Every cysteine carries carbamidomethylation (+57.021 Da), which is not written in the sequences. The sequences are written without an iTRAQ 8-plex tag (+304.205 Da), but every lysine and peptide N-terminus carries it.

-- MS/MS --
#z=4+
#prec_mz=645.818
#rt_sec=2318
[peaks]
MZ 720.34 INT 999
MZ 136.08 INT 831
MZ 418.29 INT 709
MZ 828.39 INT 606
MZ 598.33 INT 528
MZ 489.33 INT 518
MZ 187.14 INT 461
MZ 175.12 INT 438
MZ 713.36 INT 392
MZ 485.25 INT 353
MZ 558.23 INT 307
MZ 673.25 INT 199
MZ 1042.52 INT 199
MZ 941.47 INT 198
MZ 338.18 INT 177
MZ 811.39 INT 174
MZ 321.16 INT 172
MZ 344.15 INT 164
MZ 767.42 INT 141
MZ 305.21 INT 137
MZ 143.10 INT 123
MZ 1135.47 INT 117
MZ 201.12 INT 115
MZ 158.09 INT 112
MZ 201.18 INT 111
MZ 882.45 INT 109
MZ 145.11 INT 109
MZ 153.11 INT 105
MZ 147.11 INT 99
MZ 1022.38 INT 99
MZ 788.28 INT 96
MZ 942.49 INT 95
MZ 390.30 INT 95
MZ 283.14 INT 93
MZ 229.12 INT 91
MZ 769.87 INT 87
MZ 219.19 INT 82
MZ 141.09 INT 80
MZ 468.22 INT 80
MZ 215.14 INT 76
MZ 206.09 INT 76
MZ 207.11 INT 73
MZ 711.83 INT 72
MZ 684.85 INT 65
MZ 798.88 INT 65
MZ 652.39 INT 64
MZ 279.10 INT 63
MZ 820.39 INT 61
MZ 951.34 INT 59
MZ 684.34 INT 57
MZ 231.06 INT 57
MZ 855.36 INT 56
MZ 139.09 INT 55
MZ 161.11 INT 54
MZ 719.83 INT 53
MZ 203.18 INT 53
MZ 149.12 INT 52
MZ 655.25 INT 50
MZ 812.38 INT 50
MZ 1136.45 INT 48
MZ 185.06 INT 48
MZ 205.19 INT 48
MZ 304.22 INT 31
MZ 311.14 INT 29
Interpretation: LAYDDGRDNDVTIDDLFYR
Confidence: 0.99
Mods: only the fixed ones | Formula: C106[13C]7H170N29[15N]O39 | Backbone bonds with an ion: 14 of 18 | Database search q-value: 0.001 | Taxon: Microcystis aeruginosa | Neutral mass: 2579.243 Da
Peak annotations: 175.12 y1 | 338.18 y2 | 485.25 y3 | 598.33 y4 | 713.36 y5 | 828.39 y6 | 941.47 y7 | 1042.52 y8 | 418.29 b1 | 489.33 b2 | 652.39 b3 | 767.42 b4 | 882.45 b5 | 720.34 b10 2+ | 769.87 b11 2+ | 820.39 b12 2+ | 158.09 y1-NH3 | 321.16 y2-NH3 | 468.22 y3-NH3 | 711.83 b10-NH3 2+ | 811.39 b12-H2O 2+ | 390.30 a1 | 187.14 int TI-CO | 201.12 int VT | 215.14 int TI | 229.12 int ID | 231.06 int DD | 279.10 int YD | 283.14 int FY-CO | 311.14 int FY | 344.15 int IDD | 136.08 immonium Y

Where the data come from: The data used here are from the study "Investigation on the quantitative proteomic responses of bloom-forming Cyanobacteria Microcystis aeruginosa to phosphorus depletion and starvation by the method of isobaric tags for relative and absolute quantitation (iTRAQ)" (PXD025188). In terms of species, the sample is from Microcystis aeruginosa. Sample conditions: strain: FACHB-905; material: cells; medium: BG-11 with varied phosphorus; time: 7 days; mixed conditions: phosphorus 5.4 mg/L (2 replicates), 0.054 mg/L (3 replicates), 0 mg/L (3 replicates); fraction: SCX fraction 10. Proteins were digested with trypsin. Run on Q Exactive HF, fragmented with HCD.